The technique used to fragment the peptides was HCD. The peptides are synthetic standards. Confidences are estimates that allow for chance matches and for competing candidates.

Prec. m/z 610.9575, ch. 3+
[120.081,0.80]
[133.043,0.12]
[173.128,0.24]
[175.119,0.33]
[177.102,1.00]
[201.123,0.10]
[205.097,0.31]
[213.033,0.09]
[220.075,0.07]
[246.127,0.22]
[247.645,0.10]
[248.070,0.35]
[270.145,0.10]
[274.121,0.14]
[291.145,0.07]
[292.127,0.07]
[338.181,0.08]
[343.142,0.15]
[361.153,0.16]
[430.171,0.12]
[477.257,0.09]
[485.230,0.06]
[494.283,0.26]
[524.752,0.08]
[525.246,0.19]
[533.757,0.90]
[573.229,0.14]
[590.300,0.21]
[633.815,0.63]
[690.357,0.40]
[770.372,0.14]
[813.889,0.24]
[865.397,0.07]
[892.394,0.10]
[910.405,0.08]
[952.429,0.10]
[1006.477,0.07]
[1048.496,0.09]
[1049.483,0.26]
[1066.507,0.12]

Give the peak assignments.
120.08 = imm F, 133.04 = imm C(cam), 173.13 = int LS-CO, 175.12 = y1, 177.10 = a2, 201.12 = int LS, 205.10 = b2, 220.08 = int SC(cam)-CO, 247.65 = y3 2+, 248.07 = int SC(cam), 274.12 = b3-H2O, 292.13 = b3, 343.14 = int SC(cam)L-H2O, 361.15 = int SC(cam)L, 477.26 = y3-NH3, 485.23 = y7 2+, 494.28 = y3, 524.75 = y8-H2O 2+, 525.25 = y8-NH3 2+, 533.76 = y8 2+, 573.23 = int PSSWD, 590.30 = y9 2+, 633.82 = y10 2+, 690.36 = y11 2+, 770.37 = y12 2+, 813.89 = y13 2+, 865.40 = y6-NH3, 952.43 = y7-NH3, 1048.50 = y8-H2O, 1049.48 = y8-NH3, 1066.51 = y8

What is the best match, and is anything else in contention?
GFSC(cam)LSLPSSWDYRR - 99%

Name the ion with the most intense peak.
The peak at m/z 177.102 belongs to a2, i.e. the first 2 residues (GF), charge 1+, minus CO.

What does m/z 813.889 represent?
m/z 813.889 is labelled y13 2+, which refers to the last 13 residues (SCLSLPSSWDYRR), charge 2+.

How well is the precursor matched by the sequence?
m/z calculated: 610.9579. Resulting error: -0.7 ppm.